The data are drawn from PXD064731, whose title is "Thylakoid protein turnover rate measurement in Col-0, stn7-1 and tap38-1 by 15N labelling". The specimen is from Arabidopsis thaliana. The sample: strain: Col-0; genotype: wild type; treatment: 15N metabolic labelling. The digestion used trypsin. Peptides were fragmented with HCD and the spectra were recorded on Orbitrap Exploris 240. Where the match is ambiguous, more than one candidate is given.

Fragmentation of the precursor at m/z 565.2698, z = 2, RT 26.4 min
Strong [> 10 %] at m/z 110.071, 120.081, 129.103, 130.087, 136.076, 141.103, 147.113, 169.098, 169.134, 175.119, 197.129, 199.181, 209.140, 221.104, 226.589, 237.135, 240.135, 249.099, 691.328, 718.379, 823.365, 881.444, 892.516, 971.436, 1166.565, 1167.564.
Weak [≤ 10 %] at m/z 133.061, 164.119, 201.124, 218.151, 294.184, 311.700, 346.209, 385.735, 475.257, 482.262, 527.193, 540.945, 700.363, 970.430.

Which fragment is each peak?
175.12: y1 +R
718.38: y6
881.44: y7 +Y
249.10: b2 +[-17.0265]-QH
527.19: b4 +YD
700.36: y6-18
221.10: a2
110.07: immonium H
136.08: immonium Y

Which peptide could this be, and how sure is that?
[-17.0265]-QHYDVISER
Probability correct: 0.99

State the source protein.
ATP-dependent DNA helicase At3g02060, chloroplastic (At3g02060, F4JFJ3), residues 334 to 342; number of other genes with the same peptide: 2.